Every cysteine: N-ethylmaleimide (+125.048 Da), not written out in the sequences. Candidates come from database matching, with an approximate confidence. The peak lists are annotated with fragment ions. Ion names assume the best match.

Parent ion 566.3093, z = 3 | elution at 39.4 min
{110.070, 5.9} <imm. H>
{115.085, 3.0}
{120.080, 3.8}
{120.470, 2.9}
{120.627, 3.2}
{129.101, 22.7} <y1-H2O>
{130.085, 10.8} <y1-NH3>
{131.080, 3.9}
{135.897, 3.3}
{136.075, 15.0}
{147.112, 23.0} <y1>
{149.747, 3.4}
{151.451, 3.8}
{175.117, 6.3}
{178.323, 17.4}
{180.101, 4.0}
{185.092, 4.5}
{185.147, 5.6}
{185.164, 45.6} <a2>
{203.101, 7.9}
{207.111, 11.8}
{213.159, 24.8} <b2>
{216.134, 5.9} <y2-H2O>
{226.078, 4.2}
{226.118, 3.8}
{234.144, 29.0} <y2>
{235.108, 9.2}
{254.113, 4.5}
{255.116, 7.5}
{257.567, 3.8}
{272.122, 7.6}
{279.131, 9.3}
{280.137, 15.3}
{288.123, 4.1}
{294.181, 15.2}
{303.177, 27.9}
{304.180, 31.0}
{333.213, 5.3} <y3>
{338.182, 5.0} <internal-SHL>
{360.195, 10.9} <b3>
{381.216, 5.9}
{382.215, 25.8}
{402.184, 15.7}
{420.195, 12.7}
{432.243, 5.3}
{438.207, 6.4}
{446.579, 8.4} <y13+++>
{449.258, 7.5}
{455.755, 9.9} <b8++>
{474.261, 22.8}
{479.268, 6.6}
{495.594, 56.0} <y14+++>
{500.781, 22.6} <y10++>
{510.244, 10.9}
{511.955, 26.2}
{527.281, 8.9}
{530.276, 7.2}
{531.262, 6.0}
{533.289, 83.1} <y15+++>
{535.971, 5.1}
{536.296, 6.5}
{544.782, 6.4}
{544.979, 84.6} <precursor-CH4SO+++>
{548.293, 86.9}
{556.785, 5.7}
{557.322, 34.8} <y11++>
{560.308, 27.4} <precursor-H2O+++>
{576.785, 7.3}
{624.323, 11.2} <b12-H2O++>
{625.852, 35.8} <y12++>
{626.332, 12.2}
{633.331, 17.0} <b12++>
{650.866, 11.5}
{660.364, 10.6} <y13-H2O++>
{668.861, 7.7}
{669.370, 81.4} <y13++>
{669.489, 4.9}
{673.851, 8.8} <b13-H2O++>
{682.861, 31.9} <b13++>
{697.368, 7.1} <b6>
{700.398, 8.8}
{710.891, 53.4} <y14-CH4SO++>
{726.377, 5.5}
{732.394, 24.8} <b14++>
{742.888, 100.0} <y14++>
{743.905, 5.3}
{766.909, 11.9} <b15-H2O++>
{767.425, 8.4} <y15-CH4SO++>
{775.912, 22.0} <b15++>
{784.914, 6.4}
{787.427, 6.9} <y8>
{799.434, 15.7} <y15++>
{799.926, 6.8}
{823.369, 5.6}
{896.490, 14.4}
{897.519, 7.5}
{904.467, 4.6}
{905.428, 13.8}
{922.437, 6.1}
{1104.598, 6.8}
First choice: VLM[+15.9949]SHLGRPNGSVVSK
Conf.: confident
Mods: oxidation on M3 | Calculated mass: 1695.9090 Da | Error: -1.7 ppm | Organism: Rhodotorula toruloides | Residues whose order the peaks leave open: G7-R8, P9-S12

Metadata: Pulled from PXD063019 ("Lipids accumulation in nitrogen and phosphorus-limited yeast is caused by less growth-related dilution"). The study's record names Yarrowia lipolytica and Rhodotorula toruloides. The sample: strain: IFO0880; material: cells; method: label-free data-dependent acquisition, Orbitrap Fusion Lumos. Enzyme used for proteolysis: trypsin. Fragmented by HCD.